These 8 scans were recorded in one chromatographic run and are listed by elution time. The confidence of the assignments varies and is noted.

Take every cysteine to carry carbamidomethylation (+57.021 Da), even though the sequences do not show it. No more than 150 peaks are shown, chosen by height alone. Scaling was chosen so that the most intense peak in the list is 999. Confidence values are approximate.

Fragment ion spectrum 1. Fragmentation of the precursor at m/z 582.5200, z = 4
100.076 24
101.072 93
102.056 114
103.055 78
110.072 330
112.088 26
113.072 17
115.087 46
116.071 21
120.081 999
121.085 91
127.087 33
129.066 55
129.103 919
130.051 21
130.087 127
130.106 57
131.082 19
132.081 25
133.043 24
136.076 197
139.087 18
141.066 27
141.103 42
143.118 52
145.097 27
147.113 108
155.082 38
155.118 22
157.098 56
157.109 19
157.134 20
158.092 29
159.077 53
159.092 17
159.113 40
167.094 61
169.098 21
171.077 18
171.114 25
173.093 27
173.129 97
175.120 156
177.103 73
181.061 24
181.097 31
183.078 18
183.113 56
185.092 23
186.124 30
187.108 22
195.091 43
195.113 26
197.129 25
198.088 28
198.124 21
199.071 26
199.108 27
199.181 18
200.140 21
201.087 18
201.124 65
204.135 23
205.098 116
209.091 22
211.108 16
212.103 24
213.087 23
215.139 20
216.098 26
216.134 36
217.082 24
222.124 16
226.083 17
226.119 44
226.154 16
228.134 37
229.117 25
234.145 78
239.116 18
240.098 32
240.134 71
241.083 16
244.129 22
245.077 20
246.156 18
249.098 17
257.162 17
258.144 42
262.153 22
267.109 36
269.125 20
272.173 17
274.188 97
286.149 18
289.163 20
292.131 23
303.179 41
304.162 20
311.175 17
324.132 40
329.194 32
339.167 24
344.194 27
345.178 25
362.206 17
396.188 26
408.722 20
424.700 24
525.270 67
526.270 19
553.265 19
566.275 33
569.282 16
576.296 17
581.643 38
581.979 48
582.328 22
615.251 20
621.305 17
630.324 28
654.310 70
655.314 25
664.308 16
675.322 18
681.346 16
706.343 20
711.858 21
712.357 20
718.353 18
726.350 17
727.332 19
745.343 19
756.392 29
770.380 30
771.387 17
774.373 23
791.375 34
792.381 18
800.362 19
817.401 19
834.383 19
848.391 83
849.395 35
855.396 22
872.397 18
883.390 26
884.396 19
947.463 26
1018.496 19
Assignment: FGVEQDRM[Oxidation]DKSAVGHEYQSK
ID confidence: 0.90
Alternative assignments: none in contention
Calculated mass: 2326.0648 Da
Matched intensity: 57%
Cleavages seen: 13 of 19
Assigned peaks:
101.07,Imm-Q
102.06,Imm-E
110.07,Imm-H
112.09,Imm-R-NH3
120.08,Imm-F
121.09,Imm-F isotope
129.10,y1-H2O
130.09,y1-NH3
130.11,y1-H2O isotope
136.08,Imm-Y
147.11,y1
173.09,y3-NH3++
177.10,a2
205.10,b2
216.13,y2-H2O
228.13,AVG internal
234.15,y2
240.13,SAV-H2O internal
258.14,SAV internal
304.16,b3
324.13,GHE internal
344.19,y3-H2O
345.18,y3-NH3
362.21,y3
396.19,y6++
424.70,y7++
525.27,y4
526.27,y4 isotope
553.27,y10++
654.31,y5
655.31,y5 isotope
727.33,y19+++
791.38,y6
792.38,y6 isotope
817.40,y14-H2O++
848.39,y7
849.40,y7 isotope
947.46,y8
1018.50,y9

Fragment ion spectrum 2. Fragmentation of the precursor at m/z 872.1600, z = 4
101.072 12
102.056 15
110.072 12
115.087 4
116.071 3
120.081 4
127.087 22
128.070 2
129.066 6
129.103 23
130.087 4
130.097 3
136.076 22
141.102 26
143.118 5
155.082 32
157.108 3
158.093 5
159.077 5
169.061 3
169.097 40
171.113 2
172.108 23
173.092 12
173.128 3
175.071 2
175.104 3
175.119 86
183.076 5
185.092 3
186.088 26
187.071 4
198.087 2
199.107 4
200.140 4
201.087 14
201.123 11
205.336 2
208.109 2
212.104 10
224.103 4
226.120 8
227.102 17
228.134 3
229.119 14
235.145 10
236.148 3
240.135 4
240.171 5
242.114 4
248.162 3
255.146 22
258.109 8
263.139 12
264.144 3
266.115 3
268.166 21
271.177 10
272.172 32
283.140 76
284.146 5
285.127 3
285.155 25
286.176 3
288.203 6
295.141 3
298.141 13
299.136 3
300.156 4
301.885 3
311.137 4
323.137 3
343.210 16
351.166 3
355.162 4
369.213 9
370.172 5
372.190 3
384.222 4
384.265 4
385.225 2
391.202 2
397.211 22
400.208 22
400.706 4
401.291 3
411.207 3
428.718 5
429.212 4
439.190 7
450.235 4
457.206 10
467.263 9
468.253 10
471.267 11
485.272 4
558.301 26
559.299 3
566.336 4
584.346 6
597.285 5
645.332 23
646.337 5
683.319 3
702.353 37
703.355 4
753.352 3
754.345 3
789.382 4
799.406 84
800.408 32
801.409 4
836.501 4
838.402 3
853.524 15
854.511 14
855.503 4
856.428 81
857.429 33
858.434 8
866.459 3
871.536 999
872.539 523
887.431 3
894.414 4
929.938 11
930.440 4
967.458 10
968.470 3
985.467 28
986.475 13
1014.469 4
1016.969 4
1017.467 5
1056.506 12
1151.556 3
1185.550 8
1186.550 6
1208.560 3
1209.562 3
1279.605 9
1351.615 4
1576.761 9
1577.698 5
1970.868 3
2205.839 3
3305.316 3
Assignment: SSPGQPEAGPEGAQ[Deamidated]ERPSQAAPAVEAEGPGSSQAPR
ID confidence: 0.40
Alternative assignments: SSPGQPEAGPEGAQERPSQ[Deamidated]AAPAVEAEGPGSSQAPR (0.30); SSPGQPEAGPEGAQERPSQAAPAVEAEGPGSSQAPR selected as M+1 (0.15)
Assigned peaks (top candidate):
101.07,Imm-Q
102.06,Imm-E
127.09,PG-CO internal
129.07,AG internal
141.10,AP-CO internal
143.12,AV-CO internal
155.08,PG internal
157.11,y1-H2O
158.09,y1-NH3
159.08,EG-CO internal
169.06,EG-H2O internal
169.10,AP internal
171.11,AV internal
172.11,y3++
173.09,EA-CO internal
175.07,b2
175.12,y1
183.08,EA-H2O internal
185.09,SP internal
186.09,GQ internal
187.07,EG internal
199.11,PE-CO internal
201.09,EA internal
201.12,VE-CO internal
212.10,GPG internal
224.10,SPG-H2O internal
226.12,QP internal
227.10,PE internal
229.12,VE internal
240.14,AAP internal
242.11,SPG internal
255.15,y2-NH3
258.11,EAG internal
268.17,PAV internal
272.17,y2
283.14,PGQ internal
284.15,PGQ internal isotope
298.14,PEA internal
299.14,GPGS internal
300.16,AVE internal
311.14,b4-H2O
343.21,y3
355.16,QPE internal
370.17,SPGQ internal
391.20,y8-H2O++
397.21,PAVE internal
400.21,y8++
400.71,y8++ isotope
428.72,y9++
429.21,a5
439.19,b5-H2O
457.21,b5
471.27,y4
558.30,y5
559.30,y5 isotope
597.29,PAVEAE internal
645.33,y6
646.34,y6 isotope
702.35,y7
703.36,y7 isotope
789.38,y17-NH3++
799.41,y8
800.41,y8 isotope
801.41,y8 2nd isotope
856.43,y9
857.43,y9 isotope
858.43,y9 2nd isotope
967.46,y10-H2O
985.47,y10
986.48,y10 isotope
1017.47,b21++
1056.51,y11
1185.55,y12
1186.55,y12 isotope
1576.76,y17-H2O

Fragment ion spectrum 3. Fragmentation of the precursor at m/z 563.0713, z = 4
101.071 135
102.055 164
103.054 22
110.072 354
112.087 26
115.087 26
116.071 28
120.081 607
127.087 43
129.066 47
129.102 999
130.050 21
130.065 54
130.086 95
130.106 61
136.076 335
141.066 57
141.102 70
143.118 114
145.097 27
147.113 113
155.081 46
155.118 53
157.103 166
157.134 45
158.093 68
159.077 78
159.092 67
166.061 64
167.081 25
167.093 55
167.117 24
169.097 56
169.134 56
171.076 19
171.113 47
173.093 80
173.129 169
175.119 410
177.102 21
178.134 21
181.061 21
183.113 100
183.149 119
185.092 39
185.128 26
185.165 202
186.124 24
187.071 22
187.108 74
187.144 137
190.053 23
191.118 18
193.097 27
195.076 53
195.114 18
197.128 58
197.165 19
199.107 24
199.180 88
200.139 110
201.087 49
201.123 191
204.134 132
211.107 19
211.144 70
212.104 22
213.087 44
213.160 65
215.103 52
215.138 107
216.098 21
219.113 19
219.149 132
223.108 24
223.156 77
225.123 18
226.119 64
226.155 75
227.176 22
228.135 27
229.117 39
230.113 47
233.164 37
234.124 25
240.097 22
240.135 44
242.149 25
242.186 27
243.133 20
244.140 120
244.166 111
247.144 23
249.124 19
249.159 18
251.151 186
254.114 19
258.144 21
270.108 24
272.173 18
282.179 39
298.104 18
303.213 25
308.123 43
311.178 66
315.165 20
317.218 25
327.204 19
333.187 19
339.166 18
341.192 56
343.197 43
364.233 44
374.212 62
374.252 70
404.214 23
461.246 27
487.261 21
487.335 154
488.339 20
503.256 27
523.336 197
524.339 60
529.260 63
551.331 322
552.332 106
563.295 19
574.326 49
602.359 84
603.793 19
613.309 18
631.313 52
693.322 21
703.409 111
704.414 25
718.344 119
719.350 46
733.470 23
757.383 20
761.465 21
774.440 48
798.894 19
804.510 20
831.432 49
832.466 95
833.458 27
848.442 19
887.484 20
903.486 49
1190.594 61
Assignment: RSPPIPLAKVDATAETDLAKR
ID confidence: 0.99
Alternative assignments: none in contention
Calculated mass: 2248.2539 Da
Matched intensity: 21%
Cleavages seen: 12 of 20
Assigned peaks:
102.06,Imm-E
112.09,Imm-R-NH3
158.09,y1-NH3
175.12,y1
244.14,b2
244.17,y4++
303.21,y2
341.19,b3
343.20,y6-H2O++
374.25,y3
487.34,y4
488.34,y4 isotope
523.34,a5
524.34,a5 isotope
551.33,b5
552.33,b5 isotope
602.36,y5
703.41,y6
704.41,y6 isotope
733.47,a7
761.47,b7
903.49,y8
1190.59,y11

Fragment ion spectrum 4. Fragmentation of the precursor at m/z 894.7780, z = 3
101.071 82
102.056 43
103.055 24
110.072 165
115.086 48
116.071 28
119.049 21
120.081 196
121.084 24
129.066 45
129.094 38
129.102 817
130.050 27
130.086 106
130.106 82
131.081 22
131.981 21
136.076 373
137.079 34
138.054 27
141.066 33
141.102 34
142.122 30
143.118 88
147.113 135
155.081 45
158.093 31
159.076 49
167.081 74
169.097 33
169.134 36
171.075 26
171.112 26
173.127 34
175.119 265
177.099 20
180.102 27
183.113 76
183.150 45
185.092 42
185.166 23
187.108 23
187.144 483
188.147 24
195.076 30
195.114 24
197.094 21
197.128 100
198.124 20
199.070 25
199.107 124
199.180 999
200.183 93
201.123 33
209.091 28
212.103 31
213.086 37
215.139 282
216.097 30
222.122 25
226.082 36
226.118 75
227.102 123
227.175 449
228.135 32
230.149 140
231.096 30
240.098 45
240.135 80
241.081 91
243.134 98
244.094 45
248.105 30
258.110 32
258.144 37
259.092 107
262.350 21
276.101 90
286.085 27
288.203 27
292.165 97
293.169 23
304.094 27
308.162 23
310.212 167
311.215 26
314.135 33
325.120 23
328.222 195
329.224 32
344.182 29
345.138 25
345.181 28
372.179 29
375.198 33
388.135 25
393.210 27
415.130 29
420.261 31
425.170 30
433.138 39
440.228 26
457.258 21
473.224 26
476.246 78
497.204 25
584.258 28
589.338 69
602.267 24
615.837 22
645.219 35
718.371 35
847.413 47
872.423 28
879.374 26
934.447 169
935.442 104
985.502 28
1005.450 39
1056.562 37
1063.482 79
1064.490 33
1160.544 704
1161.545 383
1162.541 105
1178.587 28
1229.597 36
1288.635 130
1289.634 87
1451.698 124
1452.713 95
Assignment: LITLEEEMTK[Carbamyl]YKPESEELTAER
ID confidence: 0.98
Alternative assignments: none in contention
Calculated mass: 2681.3106 Da
Matched intensity: 60%
Cleavages seen: 12 of 21
Assigned peaks:
102.06,Imm-E
136.08,Imm-Y
137.08,Imm-Y isotope
158.09,y1-NH3
175.12,y1
187.14,IT-CO internal
188.15,IT-CO internal isotope
197.13,IT-H2O internal
199.11,PE-CO internal
199.18,a2
200.18,a2 isotope
209.09,PE-H2O internal
215.14,IT internal
227.10,PE internal
227.18,b2
231.10,EE-CO internal
241.08,EE-H2O internal
243.13,LE internal
259.09,EE internal
292.17,YK internal
293.17,YK internal isotope
310.21,b3-H2O
311.22,b3-H2O isotope
314.14,PES internal
328.22,b3
329.22,b3 isotope
344.18,TLE internal
372.18,LEE internal
375.20,y3
388.14,EEE internal
473.22,TLEE internal
476.25,y4
718.37,y6
847.41,y7
934.45,y8
935.44,y8 isotope
1063.48,y9
1064.49,y9 isotope
1160.54,y10
1161.55,y10 isotope
1162.54,y10 2nd isotope
1288.64,y11
1289.63,y11 isotope
1451.70,y12
1452.71,y12 isotope

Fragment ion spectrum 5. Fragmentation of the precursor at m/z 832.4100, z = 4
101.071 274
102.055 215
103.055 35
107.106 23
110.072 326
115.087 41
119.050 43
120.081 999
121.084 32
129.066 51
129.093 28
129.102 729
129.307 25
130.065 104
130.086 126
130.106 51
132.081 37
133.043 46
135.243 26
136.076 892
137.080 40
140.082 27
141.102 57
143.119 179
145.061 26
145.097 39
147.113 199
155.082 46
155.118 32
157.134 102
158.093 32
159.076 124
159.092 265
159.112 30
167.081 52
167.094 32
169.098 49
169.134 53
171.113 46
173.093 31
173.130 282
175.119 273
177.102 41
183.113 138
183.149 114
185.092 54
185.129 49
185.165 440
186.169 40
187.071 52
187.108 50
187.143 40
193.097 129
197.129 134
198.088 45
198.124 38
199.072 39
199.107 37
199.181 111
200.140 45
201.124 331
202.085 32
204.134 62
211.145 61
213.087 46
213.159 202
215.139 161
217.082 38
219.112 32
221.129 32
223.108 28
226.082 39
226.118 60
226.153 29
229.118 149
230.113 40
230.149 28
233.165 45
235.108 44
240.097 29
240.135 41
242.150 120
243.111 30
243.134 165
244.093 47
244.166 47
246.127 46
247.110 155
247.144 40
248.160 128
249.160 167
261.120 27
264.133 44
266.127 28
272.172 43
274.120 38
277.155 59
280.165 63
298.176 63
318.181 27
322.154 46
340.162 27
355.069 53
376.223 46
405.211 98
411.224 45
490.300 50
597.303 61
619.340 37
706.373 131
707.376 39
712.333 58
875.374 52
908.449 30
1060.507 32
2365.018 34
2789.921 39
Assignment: IVYLQYPSLIPHHQCSQLCLYDWYTK selected as M+1
ID confidence: 0.85
Alternative assignments: none in contention
Calculated mass: 3324.6100 Da
Matched intensity: 37%
Cleavages seen: 7 of 25
Assigned peaks:
101.07,Imm-Q
110.07,Imm-H
129.10,y1-H2O
130.09,y1-NH3
133.04,Imm-C(cam)
136.08,Imm-Y
137.08,Imm-Y isotope
147.11,y1
159.09,Imm-W
185.17,a2
186.17,a2 isotope
213.16,b2
230.15,y2-H2O
248.16,y2
280.17,PSL-H2O internal
298.18,PSL internal
376.22,b3
405.21,YLQ internal
411.22,y3
597.30,y4
712.33,y5
1060.51,b25+++

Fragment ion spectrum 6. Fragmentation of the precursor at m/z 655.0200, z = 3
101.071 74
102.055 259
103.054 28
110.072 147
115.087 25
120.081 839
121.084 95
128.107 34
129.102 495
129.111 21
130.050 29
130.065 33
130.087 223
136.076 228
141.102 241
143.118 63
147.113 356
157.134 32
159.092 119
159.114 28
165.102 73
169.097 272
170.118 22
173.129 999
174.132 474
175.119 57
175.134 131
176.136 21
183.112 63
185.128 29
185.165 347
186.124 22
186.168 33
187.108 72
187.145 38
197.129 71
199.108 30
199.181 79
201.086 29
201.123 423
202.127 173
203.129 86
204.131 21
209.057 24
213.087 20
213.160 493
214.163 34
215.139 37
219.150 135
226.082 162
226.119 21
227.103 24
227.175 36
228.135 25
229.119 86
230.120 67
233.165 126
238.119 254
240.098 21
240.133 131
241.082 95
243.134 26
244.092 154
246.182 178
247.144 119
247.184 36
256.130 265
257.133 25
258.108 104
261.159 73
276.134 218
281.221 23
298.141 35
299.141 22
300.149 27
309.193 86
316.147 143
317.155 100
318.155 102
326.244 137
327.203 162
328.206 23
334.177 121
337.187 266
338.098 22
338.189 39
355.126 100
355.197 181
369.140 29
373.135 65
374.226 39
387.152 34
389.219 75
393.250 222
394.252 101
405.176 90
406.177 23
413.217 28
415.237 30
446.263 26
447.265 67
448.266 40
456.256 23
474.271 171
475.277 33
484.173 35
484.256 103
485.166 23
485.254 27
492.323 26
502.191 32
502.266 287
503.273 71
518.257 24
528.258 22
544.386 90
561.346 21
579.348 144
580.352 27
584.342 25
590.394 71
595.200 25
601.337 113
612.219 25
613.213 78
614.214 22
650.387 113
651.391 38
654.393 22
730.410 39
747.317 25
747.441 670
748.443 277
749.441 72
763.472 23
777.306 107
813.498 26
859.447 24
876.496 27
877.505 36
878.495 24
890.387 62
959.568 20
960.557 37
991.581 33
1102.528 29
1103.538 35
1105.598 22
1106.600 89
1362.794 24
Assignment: VLIFQEEN[Deamidated]EIPASVFVK
ID confidence: 0.65
Alternative assignments: VLIFQ[Deamidated]EENEIPASVFVK (0.30)
Positional isomers that this scan does not fully resolve.
Assigned peaks (top candidate):
101.07,Imm-Q
102.06,Imm-E
120.08,Imm-F
121.08,Imm-F isotope
129.10,y1-H2O
130.09,y1-NH3
147.11,y1
185.17,a2
186.17,a2 isotope
197.13,y3++
213.16,b2
214.16,b2 isotope
238.12,PAS-H2O internal
246.18,y2
247.18,y2 isotope
256.13,PAS internal
257.13,PAS internal isotope
326.24,b3
334.18,SVF internal
355.20,PASV internal
369.14,QEE-H2O internal
374.23,y7++
387.15,QEE internal
389.22,IFQ internal
393.25,y3
394.25,y3 isotope
405.18,FQE internal
406.18,FQE internal isotope
492.32,y4
502.27,PASVF internal
503.27,PASVF internal isotope
561.35,y5-H2O
579.35,y5
580.35,y5 isotope
584.34,b5-NH3
601.34,PASVFV internal
650.39,y6
651.39,y6 isotope
730.41,b6
747.44,y7
748.44,y7 isotope
749.44,y7 2nd isotope
859.45,b7
1103.54,b9

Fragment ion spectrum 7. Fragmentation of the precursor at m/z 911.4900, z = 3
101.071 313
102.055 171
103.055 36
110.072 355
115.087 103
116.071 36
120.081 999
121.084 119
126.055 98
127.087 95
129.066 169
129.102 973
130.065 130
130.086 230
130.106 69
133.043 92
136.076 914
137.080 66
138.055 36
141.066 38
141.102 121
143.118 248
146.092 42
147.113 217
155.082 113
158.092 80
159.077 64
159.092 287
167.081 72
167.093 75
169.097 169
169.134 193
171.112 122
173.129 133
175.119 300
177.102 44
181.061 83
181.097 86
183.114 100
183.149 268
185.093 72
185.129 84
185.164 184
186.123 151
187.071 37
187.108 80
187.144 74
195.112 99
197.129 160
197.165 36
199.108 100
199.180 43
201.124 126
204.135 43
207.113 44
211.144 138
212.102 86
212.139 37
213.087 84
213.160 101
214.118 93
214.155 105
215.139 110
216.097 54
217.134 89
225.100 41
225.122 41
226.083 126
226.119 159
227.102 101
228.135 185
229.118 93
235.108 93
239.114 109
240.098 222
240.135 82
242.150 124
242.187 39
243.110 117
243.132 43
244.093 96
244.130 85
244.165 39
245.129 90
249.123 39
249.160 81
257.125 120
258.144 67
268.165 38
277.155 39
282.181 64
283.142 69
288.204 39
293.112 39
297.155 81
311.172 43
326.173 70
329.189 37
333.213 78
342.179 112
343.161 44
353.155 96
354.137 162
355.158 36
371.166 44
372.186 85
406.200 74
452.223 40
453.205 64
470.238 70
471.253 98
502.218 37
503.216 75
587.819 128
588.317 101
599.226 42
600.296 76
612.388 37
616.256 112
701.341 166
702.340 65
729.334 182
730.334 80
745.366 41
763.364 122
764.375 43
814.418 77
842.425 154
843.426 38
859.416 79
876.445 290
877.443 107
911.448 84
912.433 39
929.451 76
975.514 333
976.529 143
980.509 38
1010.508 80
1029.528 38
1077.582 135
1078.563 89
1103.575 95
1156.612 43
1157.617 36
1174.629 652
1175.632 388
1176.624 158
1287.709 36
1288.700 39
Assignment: KDQVEYLVQQNVIPPFCNLLSVK selected as M+1
ID confidence: 0.90
Alternative assignments: none in contention
Calculated mass: 2730.4415 Da
Matched intensity: 46%
Cleavages seen: 13 of 22
Assigned peaks:
101.07,Imm-Q
102.06,Imm-E
120.08,Imm-F
121.08,Imm-F isotope
129.10,y1-H2O
130.09,y1-NH3
130.11,y1-H2O isotope
133.04,Imm-C(cam)
136.08,Imm-Y
137.08,Imm-Y isotope
147.11,y1
215.14,y4-NH3++
226.12,b2-H2O
227.10,b2-NH3
244.13,b2
333.21,y3
342.18,QNV internal
343.16,DQV internal
355.16,b3-NH3
371.17,QQN internal
372.19,b3
406.20,EYL internal
470.24,VQQN internal
471.25,b4
587.82,y10++
588.32,y10++ isotope
600.30,b5
616.26,PPFCN internal
729.33,PPFCNL internal
730.33,PPFCNL internal isotope
745.37,PFCNLL internal
763.36,b6
859.42,b7-NH3
876.45,b7
877.44,b7 isotope
975.51,b8
976.53,y17-NH3++
1077.58,y9
1103.58,b9
1156.61,y10-H2O
1157.62,y10-H2O isotope
1174.63,y10
1175.63,y10 isotope
1287.71,y11

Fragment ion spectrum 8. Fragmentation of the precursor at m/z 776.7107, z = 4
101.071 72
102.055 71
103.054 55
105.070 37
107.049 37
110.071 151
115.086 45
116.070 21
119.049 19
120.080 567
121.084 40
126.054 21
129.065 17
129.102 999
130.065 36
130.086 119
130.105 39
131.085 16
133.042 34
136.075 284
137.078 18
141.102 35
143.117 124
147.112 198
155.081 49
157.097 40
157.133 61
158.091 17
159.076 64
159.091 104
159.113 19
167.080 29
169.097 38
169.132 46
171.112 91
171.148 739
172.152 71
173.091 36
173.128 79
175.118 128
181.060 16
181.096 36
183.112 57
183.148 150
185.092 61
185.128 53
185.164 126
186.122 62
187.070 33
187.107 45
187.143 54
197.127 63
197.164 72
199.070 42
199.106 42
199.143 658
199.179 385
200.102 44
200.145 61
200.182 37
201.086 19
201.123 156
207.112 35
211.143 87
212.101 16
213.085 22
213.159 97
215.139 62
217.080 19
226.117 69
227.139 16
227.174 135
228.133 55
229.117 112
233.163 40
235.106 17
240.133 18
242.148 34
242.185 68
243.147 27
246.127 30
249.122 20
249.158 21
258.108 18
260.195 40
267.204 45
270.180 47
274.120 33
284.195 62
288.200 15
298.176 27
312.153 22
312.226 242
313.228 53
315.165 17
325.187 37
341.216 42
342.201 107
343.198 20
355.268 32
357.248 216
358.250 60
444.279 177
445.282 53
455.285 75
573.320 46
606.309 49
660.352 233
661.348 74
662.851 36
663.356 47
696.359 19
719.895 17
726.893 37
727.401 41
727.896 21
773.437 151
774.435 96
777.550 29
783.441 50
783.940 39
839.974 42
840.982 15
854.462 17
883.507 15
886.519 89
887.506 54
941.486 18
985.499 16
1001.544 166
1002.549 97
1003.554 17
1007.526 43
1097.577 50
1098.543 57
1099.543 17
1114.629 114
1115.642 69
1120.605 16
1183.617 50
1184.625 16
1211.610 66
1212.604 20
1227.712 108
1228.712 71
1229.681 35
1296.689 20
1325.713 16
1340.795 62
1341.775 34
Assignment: VVLIGGKPDRVVECIKIILDLISESPIK
ID confidence: 0.99
Alternative assignments: none in contention
Calculated mass: 3102.8090 Da
Matched intensity: 48%
Cleavages seen: 14 of 27
Assigned peaks:
102.06,Imm-E
129.10,y1-H2O
130.09,y1-NH3
130.11,y1-H2O isotope
133.04,Imm-C(cam)
147.11,y1
171.15,a2
172.15,a2 isotope
199.14,b2
200.15,b2 isotope
228.13,IGG internal
242.19,y2-H2O
260.20,y2
284.20,LIG internal
298.18,SPI internal
312.23,b3
313.23,b3 isotope
341.22,LIGG internal
342.20,ILD internal
355.27,IKI internal
357.25,y3
358.25,y3 isotope
444.28,y4
445.28,y4 isotope
455.29,IILD internal
573.32,y5
660.35,y6
696.36,PDRVVE internal
773.44,y7
774.44,y7 isotope
886.52,y8
887.51,b24+++
1001.54,y9
1002.55,y9 isotope
1003.55,y9 2nd isotope
1114.63,y10
1227.71,y11
1228.71,y11 isotope
1340.80,y12

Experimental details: The sample comes from Homo sapiens. Conditions of this sample: strain: HUVEC (primary human umbilical vein endothelial cells); material: endothelial cells; extract: cytoplasmic protein fraction; treatment: untreated control; method: Q Exactive, data-dependent acquisition, label-free. Protease: trypsin. Fragment ions were generated by HCD.